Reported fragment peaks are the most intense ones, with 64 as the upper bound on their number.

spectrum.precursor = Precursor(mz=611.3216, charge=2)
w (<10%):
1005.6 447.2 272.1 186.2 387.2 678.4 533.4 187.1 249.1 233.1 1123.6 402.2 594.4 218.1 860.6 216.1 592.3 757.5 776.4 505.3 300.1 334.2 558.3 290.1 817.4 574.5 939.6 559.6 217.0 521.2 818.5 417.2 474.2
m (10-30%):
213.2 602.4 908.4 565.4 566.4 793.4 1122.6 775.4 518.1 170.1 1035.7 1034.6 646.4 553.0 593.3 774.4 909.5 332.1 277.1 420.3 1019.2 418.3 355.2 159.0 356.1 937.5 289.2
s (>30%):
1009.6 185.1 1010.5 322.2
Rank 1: VLTDDLFEAAK 99%
Mods: none; Chemical formula: C55H88N12O19; Error: -0.2 ppm; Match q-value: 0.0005; Neutral mass: 1220.629 Da; Residues the ladder does not order: A10-K11
Assigned peaks: a2 (185.1) | b2 (213.2) | y2 (218.1) | y3-NH3 (272.1) | y3 (289.2) | y4 (418.3) | y9++ (505.3) | y5 (565.4) | prec-H2O++ (602.4) | y6 (678.4) | y7-H2O (775.4) | y7 (793.4) | y8 (908.4) | y8 isotope (909.5) | y9 (1009.6) | y9 isotope (1010.5) | y10 (1122.6) | y10 isotope (1123.6)

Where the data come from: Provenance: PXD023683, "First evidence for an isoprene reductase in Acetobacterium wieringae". Sample details: organism: enrichment culture (Acetobacterium wieringae and Comamonas sp.); material: cells; medium: H2/bicarbonate minimal medium; treatment: no isoprene; time: 10 days. The proteins underwent trypsin digestion. Measured on Orbitrap Fusion Lumos (HCD). Expect fragment mass errors of up to 0.5 m/z.